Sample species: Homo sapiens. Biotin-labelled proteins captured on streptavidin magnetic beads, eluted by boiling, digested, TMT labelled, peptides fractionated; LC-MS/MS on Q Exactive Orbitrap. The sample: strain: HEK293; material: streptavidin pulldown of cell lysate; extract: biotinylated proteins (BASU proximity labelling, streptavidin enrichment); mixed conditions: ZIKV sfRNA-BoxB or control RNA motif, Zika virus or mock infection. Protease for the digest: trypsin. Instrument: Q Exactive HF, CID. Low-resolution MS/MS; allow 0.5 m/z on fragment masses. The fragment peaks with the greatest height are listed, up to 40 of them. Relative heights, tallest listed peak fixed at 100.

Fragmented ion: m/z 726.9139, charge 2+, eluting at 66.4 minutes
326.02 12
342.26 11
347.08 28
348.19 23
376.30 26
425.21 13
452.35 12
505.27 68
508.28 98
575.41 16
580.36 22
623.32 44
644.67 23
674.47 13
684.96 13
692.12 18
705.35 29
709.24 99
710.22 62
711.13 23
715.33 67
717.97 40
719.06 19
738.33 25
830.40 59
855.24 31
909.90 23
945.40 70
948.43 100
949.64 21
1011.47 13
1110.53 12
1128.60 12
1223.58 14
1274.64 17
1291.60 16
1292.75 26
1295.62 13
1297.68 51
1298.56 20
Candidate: [+304.2071]-AEPIDDGK[+304.2071]
Probability: 98%
Modified residues: a TMTpro tag on the N-terminus and a TMTpro tag on K8 | Molecular formula: C51[13C]14H107N11[15N]4O21 | Precursor error: +1.1 ppm | Explained intensity: 46% | Backbone bonds with an ion: 5 of 7 | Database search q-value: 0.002 | Taxon: Homo sapiens | Residues the ladder does not order: P3-I4, G7-K8
Assigned peaks:
| m/z | ion |
|---|---|
| 948.43 | y6 |
| 508.28 | y2 |
| 945.40 | b6 |
| 505.27 | b2 |
| 715.33 | b4 |
| 830.40 | b5 |
| 623.32 | y3 |
| 717.97 | parent-H2O^2+ |
| 376.30 | b1 |
| 738.33 | y4 |